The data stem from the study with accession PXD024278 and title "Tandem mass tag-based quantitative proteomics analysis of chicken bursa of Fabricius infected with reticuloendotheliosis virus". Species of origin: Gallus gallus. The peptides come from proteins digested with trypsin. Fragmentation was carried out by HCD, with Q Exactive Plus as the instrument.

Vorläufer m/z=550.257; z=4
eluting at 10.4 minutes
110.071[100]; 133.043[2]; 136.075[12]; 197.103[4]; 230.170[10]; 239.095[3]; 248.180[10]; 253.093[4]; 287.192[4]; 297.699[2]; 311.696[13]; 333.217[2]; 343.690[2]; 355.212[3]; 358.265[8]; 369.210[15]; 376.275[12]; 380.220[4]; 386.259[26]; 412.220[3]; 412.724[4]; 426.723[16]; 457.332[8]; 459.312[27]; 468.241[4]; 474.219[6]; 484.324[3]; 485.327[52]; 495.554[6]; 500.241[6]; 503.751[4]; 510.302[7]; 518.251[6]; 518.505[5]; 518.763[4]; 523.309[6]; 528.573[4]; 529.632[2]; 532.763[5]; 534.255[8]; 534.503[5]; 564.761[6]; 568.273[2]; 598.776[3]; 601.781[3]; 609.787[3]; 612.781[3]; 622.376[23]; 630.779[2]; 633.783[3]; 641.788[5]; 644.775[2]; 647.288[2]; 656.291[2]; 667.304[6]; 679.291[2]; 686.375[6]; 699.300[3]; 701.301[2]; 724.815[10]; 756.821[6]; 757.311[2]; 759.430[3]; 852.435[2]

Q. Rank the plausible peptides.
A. [+229.1629]-GVVHDDM[+15.9949]EC[+57.0215]SHYM[+15.9949]K[+229.1629]
Posterior probability: 99%

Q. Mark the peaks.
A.
m/z 110.071: Imm-H
m/z 133.043: Imm-C(cam)
m/z 136.075: Imm-Y
m/z 230.170: whole tag
m/z 253.093: int. HD
m/z 287.192: b1
m/z 311.696: b4(2+)
m/z 343.690: y3(2+)
m/z 358.265: a2
m/z 369.210: b5(2+)
m/z 376.275: y1
m/z 380.220: y4-CH4SO(2+)
m/z 386.259: b2
m/z 412.220: y4(2+)
m/z 426.723: b6(2+)
m/z 457.332: a3
m/z 459.312: y2-CH4SO
m/z 485.327: b3
m/z 500.241: b7(2+)
m/z 523.309: y2
m/z 534.255: p-CH4SO(4+)
m/z 534.503: p-CH4SO(4+) 13C
m/z 564.761: b8(2+)
m/z 622.376: y3-CH4SO
m/z 644.775: b9(2+)
m/z 679.291: b10-H2O(2+)
m/z 686.375: y3
m/z 756.821: b11(2+)
m/z 759.430: y4-CH4SO
m/z 852.435: b6

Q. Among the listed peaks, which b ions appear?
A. b1, b2, b3, b4, b5, b6, b7, b8, b9 and b11.